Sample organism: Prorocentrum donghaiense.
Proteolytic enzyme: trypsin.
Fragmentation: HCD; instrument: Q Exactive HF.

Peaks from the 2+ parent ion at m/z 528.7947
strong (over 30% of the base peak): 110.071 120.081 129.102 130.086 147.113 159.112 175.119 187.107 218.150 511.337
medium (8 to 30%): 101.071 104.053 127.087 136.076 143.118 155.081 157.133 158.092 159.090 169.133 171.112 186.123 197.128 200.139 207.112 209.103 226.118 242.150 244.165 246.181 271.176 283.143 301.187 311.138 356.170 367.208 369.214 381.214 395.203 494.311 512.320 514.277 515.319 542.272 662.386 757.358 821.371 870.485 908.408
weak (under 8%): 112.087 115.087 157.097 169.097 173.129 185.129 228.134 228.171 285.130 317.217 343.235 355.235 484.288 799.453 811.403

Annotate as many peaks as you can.
147.113  y1
246.181  y2
317.217  y3
515.319  y5
662.386  y6
799.453  y7
870.485  y8
187.107  b2
395.203  b4
542.272  b5
811.403  b8
129.102  y1-18
130.086  y1-17
228.171  y2-18
169.097  b2-18
159.112  a2
367.208  a4
514.277  a5
356.170  internal AHF
369.214  internal PTAV
110.071  Imm-H
120.081  Imm-F

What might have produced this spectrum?
  SVAHFPTAVK [99%]

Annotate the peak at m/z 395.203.
Peak at m/z 395.203, assigned b4: the first 4 residues (SVAH), charge 1+.

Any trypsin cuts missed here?
No site was missed.

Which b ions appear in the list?
b2, b4, b5 and b8.

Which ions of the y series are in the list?
y1, y2, y3, y5, y6, y7 and y8.